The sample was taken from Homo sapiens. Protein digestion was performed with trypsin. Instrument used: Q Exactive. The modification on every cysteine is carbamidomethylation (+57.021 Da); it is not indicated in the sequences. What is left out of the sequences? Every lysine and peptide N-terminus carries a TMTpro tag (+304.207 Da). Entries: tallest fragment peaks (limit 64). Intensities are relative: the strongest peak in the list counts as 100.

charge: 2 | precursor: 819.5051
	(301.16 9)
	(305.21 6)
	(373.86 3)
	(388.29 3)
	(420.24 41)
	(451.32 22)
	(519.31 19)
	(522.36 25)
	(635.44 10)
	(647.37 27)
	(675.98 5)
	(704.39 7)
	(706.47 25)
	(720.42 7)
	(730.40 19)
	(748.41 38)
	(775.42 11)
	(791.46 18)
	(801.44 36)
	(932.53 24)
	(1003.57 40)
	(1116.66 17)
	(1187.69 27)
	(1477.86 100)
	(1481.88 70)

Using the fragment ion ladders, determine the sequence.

Given a precursor m/z of 819.5051 and a charge of 2+, the neutral mass equals 1636.996 Da.

y ladder, read from the C-terminal end, beginning with water plus a proton (19.018):
y1 451.32: +432.30 = K(+304.21)
y2 522.36: +71.04 = A
y3 635.44: +113.08 = L/I
y4 706.47: +71.03 = A
Remainder from the last y ion to MH+: 931.53 = unidentified residues

b series from the N-terminal end, starting value H+ (1.007):
b1 420.24: +419.23 = D with the terminal +304.21
b2 519.31: +99.07 = V
b3 647.37: +128.06 = Q
b4 748.41: +101.04 = T
b6 932.53: +184.12 = a gap that may be A + L/I (this step gives no order)
b7 1003.57: +71.04 = A
b8 1116.66: +113.09 = L/I
b9 1187.69: +71.03 = A
Spacing between the final b ion and MH+ minus water: 432.30 = K(+304.21)

Sequence with mass gaps: DVQT[gap 184.12]ALAK. Each L may be isoleucine.

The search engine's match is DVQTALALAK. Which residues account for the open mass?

The gap of 184.12 is AL, calculated 184.121.
Total: 1637.001 Da calculated, 1636.996 Da from the precursor.

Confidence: 99%
Explained peaks: {"whole tag": 305.21, "b1": 420.24, "y1": 451.32, "b2": 519.31, "y2": 522.36, "y3": 635.44, "b3": 647.37, "y4": 706.47, "a4": 720.42, "b4-H2O": 730.40, "b4": 748.41, "b5-H2O": 801.44, "b6": 932.53, "b7": 1003.57, "b8": 1116.66, "b9": 1187.69}